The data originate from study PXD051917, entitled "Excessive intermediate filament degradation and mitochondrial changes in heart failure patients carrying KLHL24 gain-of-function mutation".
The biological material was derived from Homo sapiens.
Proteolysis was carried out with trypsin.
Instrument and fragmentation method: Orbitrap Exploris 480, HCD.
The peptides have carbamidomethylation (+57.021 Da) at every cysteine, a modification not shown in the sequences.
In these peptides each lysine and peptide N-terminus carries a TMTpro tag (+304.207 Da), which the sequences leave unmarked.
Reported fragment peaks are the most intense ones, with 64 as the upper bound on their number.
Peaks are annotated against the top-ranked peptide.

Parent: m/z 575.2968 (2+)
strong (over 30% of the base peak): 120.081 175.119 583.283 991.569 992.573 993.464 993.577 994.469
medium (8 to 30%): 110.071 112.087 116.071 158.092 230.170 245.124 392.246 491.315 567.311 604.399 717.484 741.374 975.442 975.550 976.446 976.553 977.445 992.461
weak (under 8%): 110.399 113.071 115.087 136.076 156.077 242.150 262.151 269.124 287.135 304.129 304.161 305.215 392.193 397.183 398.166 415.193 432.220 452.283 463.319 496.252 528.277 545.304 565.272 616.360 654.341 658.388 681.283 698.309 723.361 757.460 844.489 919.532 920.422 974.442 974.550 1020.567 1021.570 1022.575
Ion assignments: 175.119 = y1 +R, 262.151 = y2 +S, 496.252 = y4 +SF, 583.283 = y5 +S, 698.309 = y6 +D, 452.283 = b1 +F, 567.311 = b2 +D, 654.341 = b3 +S, 741.374 = b4 +S, 158.092 = y1-NH3, 245.124 = y2-NH3, 392.193 = y3-NH3, 565.272 = y5-H2O, 681.283 = y6-NH3, 723.361 = b4-H2O, 112.087 = immonium R-NH3, 120.081 = immonium F, 305.215 = tag ion
Best candidate: FDSSFSR (99%)
Formula: C45[13C]7H77N11[15N]2O16; Calculated monoisotopic mass: 1148.5787 Da; Precursor error: +0.3 ppm; Cleavages seen: 6 of 6; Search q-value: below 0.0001; Neutral mass: 1148.579 Da; Residues the ladder does not order: none